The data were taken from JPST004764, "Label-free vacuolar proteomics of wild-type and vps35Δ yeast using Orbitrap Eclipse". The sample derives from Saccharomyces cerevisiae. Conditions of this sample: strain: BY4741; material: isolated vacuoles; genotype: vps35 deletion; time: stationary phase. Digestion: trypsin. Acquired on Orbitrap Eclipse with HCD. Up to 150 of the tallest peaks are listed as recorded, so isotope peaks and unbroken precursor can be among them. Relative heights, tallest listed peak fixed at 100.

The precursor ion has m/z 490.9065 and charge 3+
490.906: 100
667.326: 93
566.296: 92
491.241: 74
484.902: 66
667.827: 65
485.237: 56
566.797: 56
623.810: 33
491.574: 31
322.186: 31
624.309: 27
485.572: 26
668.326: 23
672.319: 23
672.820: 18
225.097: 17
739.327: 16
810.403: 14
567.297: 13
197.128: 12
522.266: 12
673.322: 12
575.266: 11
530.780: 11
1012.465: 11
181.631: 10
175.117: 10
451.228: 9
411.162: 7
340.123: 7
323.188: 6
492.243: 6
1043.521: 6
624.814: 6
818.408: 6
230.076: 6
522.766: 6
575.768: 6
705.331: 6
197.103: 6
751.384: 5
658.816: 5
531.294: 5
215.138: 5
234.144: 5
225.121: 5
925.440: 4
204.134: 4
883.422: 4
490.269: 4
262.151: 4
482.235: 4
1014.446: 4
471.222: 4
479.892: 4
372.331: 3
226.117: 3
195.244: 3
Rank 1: HSDAPQLRDEFR - firm
Mods: none | Mass error: -2.4 ppm | Backbone bonds with an ion: 7 of 11 | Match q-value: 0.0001 | Order not shown by the fragments: P5-D9
Assigned peaks:
175.12 → y1
197.10 → a2
225.10 → b2
226.12 → y3^2
322.19 → y2
323.19 → y2+i
340.12 → b3
411.16 → b4
451.23 → y3
484.90 → precursor-H2O^3
485.24 → precursor-H2O^3+i
485.57 → precursor-H2O^3+2i
490.91 → precursor^3
491.24 → precursor^3+i
491.57 → precursor^3+2i
522.27 → y8-NH3^2
522.77 → y8-NH3^2+i
530.78 → y8^2
566.30 → y9^2
566.80 → y9^2+i
567.30 → y9^2+2i
575.27 → b10^2
575.77 → b10^2+i
623.81 → y10^2
624.31 → y10^2+i
624.81 → y10^2+2i
658.82 → y11-NH3^2
667.33 → y11^2
667.83 → y11^2+i
668.33 → y11^2+2i
705.33 → y5-NH3
818.41 → y6-NH3
1043.52 → y8-NH3